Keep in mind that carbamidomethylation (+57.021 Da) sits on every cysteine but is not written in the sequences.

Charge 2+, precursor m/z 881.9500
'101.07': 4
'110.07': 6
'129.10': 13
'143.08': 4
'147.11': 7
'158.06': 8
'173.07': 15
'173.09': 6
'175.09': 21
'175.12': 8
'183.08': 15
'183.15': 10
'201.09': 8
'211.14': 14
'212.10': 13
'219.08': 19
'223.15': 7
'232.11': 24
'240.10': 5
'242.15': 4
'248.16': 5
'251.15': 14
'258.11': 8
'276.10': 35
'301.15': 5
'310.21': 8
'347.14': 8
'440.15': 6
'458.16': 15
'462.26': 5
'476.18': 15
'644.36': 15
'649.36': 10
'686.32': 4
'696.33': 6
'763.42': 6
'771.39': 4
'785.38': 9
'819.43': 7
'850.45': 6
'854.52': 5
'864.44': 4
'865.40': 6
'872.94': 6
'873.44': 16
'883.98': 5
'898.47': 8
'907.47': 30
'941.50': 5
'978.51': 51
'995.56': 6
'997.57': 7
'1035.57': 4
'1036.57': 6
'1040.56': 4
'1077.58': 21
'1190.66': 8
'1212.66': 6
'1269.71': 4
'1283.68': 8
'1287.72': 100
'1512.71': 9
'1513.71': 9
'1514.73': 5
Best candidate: EAGW[Dioxidation]PLVAGSSTLDVTK (90%)
Formula: C77H123N19O28; Cleavages seen: 11 of 16; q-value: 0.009; Precursor neutral mass: 1761.885 Da
Peak annotations: 129.10 = y1-H2O+; 147.11 = y1+; 173.09 = a2+; 183.08 = b2-H2O+; 183.15 = PL-CO internal; 201.09 = b2+; 211.14 = PL internal; 240.10 = b3-H2O+; 248.16 = y2+; 276.10 = GW[Dioxidation] internal; 310.21 = PLV internal; 347.14 = AGW[Dioxidation] internal; 458.16 = b4-H2O+; 462.26 = y4+; 476.18 = b4+; 644.36 = y13++; 686.32 = b6+; 763.42 = y7+; 785.38 = b7+; 850.45 = y8+; 872.94 = prec-H2O++; 873.44 = prec-NH3++; 907.47 = y9+; 978.51 = y10+; 1077.58 = y11+; 1190.66 = y12+; 1269.71 = y13-H2O+; 1287.72 = y13+

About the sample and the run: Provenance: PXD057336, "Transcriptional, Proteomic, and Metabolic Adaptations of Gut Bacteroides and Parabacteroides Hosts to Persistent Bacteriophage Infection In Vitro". The proteins had been digested by trypsin. Spectra were recorded on Orbitrap Exploris 480 using HCD fragmentation.